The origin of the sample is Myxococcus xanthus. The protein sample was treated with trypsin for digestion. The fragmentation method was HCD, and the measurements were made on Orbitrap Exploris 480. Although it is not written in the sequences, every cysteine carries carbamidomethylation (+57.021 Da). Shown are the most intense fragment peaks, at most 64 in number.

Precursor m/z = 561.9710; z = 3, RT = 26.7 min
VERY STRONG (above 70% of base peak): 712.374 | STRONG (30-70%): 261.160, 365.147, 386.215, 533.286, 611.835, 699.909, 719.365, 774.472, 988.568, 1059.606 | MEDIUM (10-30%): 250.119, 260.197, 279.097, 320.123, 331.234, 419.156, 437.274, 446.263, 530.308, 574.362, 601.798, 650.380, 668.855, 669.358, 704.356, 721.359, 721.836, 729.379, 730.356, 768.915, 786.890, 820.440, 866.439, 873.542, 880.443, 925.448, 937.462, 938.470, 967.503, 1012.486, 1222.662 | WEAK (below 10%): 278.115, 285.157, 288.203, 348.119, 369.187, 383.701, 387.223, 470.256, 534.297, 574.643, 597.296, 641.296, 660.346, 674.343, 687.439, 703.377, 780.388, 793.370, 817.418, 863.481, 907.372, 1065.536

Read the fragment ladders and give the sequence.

The precursor m/z of 561.9710 at charge 3+ translates to a neutral mass of 1682.891 Da.

y series read C-terminus first; origin at water plus a proton (19.018):
y2 260.197: +241.179 = tentatively K + L/I, order unknown
y3 331.234: +71.037 = A
y4 446.263: +115.029 = D
y5 574.362: +128.099 = K
y6 687.439: +113.077 = L/I
y7 774.472: +87.033 = S
y8 873.542: +99.070 = V
y9 988.568: +115.026 = D
y10 1059.606: +71.038 = A
y11 1222.662: +163.056 = Y
From the last y ion to the whole peptide (MH+): 461.24 = unidentified residues

That gives {461.24}YADVSLKDA{241.179}; these steps do not settle the rest. Leu and Ile weigh the same, so both are written L.

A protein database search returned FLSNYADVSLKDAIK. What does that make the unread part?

- FLSN: calculated 461.227, observed 461.24
- IK: calculated 241.179, observed 241.179
The peptide's calculated mass is 1682.888 Da.

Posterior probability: 99%
Ions assigned: 712.37 = y13++ | 988.57 = y9 | 1059.61 = y10 | 774.47 = y7 | 611.84 = y11++ | 261.16 = b2 | 365.15 = int SNY | 873.54 = y8 | 669.36 = y12++ M+1 | 768.92 = y14++ | 530.31 = y10++ | 668.86 = y12++ | 446.26 = y4 | 437.27 = y8++ | 574.36 = y5 | 1222.66 = y11 | 331.23 = y3 | 250.12 = int NY-CO | 260.20 = y2 | 278.12 = int NY | 660.35 = y12-NH3++ | 703.38 = y13-H2O++ | 687.44 = y6